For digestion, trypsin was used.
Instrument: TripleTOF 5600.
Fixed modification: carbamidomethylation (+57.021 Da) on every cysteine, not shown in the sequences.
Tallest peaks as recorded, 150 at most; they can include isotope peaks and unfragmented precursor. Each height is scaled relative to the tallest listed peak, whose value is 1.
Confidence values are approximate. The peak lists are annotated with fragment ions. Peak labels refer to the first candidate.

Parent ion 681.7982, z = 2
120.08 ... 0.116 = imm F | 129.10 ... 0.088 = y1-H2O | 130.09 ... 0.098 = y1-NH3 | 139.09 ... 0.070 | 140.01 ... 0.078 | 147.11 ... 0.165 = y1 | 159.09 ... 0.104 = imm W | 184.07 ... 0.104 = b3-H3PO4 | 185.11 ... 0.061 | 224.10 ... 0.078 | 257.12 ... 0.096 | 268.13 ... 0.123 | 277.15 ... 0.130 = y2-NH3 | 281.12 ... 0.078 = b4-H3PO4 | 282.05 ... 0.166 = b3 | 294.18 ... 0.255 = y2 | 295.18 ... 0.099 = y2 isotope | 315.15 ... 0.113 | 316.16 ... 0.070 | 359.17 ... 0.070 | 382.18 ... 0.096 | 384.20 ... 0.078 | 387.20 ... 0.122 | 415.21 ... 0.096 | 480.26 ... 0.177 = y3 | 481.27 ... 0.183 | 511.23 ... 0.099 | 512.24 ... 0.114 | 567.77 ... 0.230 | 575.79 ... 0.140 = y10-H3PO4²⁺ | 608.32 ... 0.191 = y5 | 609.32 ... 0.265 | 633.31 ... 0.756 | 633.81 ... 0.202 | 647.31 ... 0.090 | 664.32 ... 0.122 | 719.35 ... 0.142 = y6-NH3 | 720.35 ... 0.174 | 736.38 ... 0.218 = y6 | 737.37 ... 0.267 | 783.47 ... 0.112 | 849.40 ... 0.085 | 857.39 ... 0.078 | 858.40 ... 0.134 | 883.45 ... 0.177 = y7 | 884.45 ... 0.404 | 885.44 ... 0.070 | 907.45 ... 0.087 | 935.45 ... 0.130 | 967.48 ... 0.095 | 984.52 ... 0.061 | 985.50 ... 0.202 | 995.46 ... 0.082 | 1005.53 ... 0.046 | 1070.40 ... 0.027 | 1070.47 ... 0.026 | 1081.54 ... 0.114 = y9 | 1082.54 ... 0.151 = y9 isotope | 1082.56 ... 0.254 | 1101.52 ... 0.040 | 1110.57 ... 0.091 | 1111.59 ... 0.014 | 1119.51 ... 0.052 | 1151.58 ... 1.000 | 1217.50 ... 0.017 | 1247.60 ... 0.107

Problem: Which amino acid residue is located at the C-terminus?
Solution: Lysine, K.

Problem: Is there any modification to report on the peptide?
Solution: Yes, the peptide carries phosphorylation on S3.

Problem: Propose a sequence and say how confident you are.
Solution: GGS[Phospho]PTFQGAWFK
Assignment confidence: 99%

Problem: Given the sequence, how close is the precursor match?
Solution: Calculation gives m/z 681.7976, hence an error of +0.9 ppm.

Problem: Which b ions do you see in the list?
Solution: b3.